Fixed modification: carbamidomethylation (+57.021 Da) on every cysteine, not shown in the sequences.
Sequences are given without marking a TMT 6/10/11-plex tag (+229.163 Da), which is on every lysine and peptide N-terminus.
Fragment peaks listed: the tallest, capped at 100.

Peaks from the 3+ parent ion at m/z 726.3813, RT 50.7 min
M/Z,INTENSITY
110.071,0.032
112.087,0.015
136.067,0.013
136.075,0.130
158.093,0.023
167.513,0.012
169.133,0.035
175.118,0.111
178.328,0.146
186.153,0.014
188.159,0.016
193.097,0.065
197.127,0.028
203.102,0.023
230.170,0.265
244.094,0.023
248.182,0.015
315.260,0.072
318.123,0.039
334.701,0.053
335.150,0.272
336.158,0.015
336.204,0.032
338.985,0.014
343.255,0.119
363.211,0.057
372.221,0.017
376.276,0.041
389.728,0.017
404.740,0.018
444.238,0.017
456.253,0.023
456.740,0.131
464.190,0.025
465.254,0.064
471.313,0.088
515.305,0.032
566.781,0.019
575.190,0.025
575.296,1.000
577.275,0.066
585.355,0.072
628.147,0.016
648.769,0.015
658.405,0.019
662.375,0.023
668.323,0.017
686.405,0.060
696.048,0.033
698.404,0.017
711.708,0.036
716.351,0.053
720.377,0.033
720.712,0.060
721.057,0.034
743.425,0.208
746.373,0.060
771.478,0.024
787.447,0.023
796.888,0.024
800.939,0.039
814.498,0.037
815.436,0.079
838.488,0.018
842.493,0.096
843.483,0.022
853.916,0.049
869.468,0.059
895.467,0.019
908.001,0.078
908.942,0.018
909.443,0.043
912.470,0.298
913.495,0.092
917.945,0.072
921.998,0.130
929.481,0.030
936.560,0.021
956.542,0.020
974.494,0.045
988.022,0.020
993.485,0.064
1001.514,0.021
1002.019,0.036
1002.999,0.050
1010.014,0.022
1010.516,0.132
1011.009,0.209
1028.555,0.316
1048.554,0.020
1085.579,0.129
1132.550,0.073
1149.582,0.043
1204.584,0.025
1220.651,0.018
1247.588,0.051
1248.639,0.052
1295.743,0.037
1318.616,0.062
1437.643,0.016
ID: LQNTGVADGYPVRLECR
Confidence: near certain, 99%
Mods: only the fixed ones
Chemical formula: C90[13C]4H154N27[15N]O29S
Calculated monoisotopic mass: 2176.1262 Da
Precursor mass error: -1.9 ppm
Bonds covered: 13 of 16
Protein's organism: Homo sapiens
Precursor neutral mass: 2176.122 Da
Residues whose order the peaks leave open: A7-D8, P11-R13
Marked peaks:
y1 175.118
y2 335.150
y3 464.190
y4 577.275
y7^2+ 465.254
y9 1149.582
y9^2+ 575.296
y11^2+ 668.323
y13^2+ 746.373
y14^2+ 796.888
y15^2+ 853.916
y16^2+ 917.945
b1 343.255
b2 471.313
b3 585.355
b4 686.405
b5 743.425
b6 842.493
b8 1028.555
b9 1085.579
b10 1248.639
b13^2+ 800.939
b15^2+ 921.998
b16^2+ 1002.019
y1-NH3 158.093
y2-NH3 318.123
y5-NH3 716.351
y7-NH3 912.470
y7-NH3^2+ 456.740
y9-NH3 1132.550
y9-NH3^2+ 566.781
y10-NH3 1247.588
y11-NH3 1318.616
y16-H2O^2+ 908.942
y16-NH3^2+ 909.443
b15-NH3^2+ 913.495
a1 315.260
a4 658.405
a6 814.498
a10 1220.651
prec-H2O^3+ 720.377
prec-NH3^3+ 720.712
internal-PV-CO 169.133
internal-PV 197.127
internal-ADG 244.094
immonium R-NH3 112.087
immonium Y 136.075
whole tag 230.170

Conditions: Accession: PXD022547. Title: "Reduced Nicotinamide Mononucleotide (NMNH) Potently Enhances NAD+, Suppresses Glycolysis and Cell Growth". Organism(s): Homo sapiens. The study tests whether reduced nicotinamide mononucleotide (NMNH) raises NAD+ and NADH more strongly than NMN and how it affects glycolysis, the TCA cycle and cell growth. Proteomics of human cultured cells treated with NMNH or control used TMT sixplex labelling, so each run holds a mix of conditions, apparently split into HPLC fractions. The sample: material: cultured cells. The protein sample was treated with trypsin for digestion. Setup: Orbitrap Fusion Lumos, HCD.